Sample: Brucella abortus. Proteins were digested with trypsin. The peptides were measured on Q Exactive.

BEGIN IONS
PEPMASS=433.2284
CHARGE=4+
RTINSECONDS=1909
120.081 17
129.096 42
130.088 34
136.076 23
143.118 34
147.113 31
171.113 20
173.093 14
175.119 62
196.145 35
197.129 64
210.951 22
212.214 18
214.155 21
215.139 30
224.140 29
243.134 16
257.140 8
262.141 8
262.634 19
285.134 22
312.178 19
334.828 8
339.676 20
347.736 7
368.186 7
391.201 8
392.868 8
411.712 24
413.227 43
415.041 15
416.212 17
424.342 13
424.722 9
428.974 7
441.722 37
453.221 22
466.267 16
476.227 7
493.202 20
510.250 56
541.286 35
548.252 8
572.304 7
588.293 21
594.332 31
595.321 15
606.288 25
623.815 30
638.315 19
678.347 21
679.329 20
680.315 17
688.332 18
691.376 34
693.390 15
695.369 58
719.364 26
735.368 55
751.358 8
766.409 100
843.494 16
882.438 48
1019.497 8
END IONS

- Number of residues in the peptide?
  Length: 15 residues.

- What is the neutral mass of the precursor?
  The calculation (m/z − 1.00728) × 4 returns 1728.884 Da.

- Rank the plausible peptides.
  {"QLLEAGVHFGHQTHR": 0.99}

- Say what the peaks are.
  175.119 -> y1 | 510.250 -> y8^2 | 735.368 -> y6 | 882.438 -> y7 | 413.227 -> y3 | 441.722 -> y7^2 | 541.286 -> y4 | 594.332 -> b6-H2O | 215.139 -> int. LE-CO | 623.815 -> y11^2 | 224.140 -> b2-H2O | 285.134 -> int. HF | 214.155 -> a2 | 678.347 -> y5 | 588.293 -> y10^2 | 679.329 -> y12-H2O^2 | 339.676 -> y5^2 | 312.178 -> y2 | 262.634 -> y4-NH3^2 | 688.332 -> y12^2 | 416.212 -> y11^3 | 120.081 -> Imm-F | 466.267 -> b4-H2O | 243.134 -> int. LE | 693.390 -> b7-H2O | 1019.497 -> y8 | 257.140 -> int. HF-CO | 262.141 -> y4-H2O^2 | 428.974 -> prec-NH3^4 | 368.186 -> y6^2

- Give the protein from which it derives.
  Small ribosomal subunit protein uS2 (rpsB, Q57CX7), residues 10 to 24.

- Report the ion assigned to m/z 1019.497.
  The signal at m/z 1019.497 is annotated y8: the last 8 residues (HFGHQTHR), charge 1+.